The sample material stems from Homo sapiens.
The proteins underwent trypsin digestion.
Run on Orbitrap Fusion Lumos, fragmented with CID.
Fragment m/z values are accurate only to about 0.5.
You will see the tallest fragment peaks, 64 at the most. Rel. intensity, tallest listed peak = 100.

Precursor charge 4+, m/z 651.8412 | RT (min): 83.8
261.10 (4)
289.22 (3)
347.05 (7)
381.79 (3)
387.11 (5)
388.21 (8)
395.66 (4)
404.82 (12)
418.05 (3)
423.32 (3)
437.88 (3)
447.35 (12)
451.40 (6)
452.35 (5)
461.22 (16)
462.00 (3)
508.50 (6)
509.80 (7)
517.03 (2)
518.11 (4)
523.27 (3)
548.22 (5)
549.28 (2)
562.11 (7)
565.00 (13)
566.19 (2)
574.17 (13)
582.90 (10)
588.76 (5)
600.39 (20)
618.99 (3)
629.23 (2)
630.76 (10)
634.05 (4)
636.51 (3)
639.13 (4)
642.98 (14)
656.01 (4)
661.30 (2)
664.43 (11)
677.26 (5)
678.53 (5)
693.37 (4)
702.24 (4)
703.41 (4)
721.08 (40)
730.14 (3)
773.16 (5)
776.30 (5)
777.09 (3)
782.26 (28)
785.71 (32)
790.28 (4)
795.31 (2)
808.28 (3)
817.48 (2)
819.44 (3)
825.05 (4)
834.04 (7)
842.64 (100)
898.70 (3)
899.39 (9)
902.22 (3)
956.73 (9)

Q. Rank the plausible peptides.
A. MEK[TMTpro]DLNELQALIEAHFENR (high)

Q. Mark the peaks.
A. b2 (261.10) | y2 (289.22) | b4²⁺ (404.82) | b5²⁺ (461.22) | y9²⁺ (565.00) | b7²⁺ (582.90) | y10²⁺ (600.39) | y11²⁺ (664.43) | b3 (693.37) | y5 (702.24) | y12²⁺ (721.08) | y17³⁺ (782.26) | y13²⁺ (785.71) | b4 (808.28) | y14²⁺ (842.64) | y15²⁺ (899.39) | y16²⁺ (956.73)

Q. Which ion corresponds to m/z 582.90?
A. mz=582.90; ion=b7²⁺; description=the first 7 residues (MEKDLNE), charge 2+